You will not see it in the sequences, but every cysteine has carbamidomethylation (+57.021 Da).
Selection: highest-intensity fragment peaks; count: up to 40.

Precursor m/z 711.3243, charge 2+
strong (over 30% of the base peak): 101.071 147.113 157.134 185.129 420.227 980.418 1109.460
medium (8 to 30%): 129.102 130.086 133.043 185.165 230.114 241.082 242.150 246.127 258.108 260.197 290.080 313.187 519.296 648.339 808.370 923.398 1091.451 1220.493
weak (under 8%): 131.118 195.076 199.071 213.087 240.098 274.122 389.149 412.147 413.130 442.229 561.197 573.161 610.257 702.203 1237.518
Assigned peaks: [(101.07, "Q immonium"), (129.10, "y1-H2O"), (130.09, "y1-NH3"), (133.04, "C(cam) immonium"), (147.11, "y1"), (157.13, "a2"), (185.13, "b2"), (230.11, "int QE-CO"), (240.10, "int QE-H2O"), (242.15, "int LQ"), (246.13, "int CI-CO"), (258.11, "int QE"), (260.20, "y2"), (274.12, "int CI"), (290.08, "int CE"), (313.19, "b3"), (389.15, "int CEV"), (420.23, "y3"), (442.23, "b4"), (519.30, "y4"), (610.26, "y10-H2O^2"), (648.34, "y5"), (808.37, "y6"), (923.40, "y7"), (980.42, "y8"), (1091.45, "y9-H2O"), (1109.46, "y9"), (1220.49, "y10-NH3"), (1237.52, "y10")]
Call: ALQEGDCEVCIK [firm]
Elemental formula: C57H96N16O22S2
Calculated mass: 1420.6327 Da
Error: +1.0 ppm
Peptide ends: one end was not made by the enzyme

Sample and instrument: Proteins were proteolysed with trypsin. Run on Q Exactive.